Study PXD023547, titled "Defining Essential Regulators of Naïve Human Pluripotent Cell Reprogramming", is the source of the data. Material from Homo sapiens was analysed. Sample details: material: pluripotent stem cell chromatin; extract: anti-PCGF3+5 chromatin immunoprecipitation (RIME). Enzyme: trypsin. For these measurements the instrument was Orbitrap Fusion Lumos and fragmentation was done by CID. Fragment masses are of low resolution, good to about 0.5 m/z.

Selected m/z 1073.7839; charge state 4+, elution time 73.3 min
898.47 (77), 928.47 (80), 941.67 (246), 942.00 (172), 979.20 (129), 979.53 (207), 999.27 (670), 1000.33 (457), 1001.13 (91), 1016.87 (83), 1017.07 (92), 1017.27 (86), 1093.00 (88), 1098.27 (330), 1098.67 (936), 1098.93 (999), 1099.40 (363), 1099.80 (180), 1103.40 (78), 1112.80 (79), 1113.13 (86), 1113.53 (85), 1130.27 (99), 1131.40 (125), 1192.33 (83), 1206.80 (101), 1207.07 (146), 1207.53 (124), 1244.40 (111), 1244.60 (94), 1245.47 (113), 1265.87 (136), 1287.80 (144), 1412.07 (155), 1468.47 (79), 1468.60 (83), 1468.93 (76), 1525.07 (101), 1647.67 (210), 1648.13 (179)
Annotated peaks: 898.47 -> b17+++, 941.67 -> b18+++, 979.20 -> b19+++, 999.27 -> y8, 1000.33 -> y8 isotope, 1017.07 -> b20+++, 1098.93 -> y18++, 1113.13 -> b13++, 1130.27 -> y9, 1192.33 -> b15++, 1206.80 -> b25+++, 1244.40 -> y10, 1265.87 -> b16++, 1287.80 -> b27+++, 1412.07 -> b18++, 1468.60 -> b19++, 1525.07 -> b20++, 1647.67 -> b22++
Hits: {"[TMTpro]-ADAQQNK[Succinyl]FNK[TMTpro]DQQSAFYEILNMPNLNEEQR": "30%"}
Observed mass: 4291.106 Da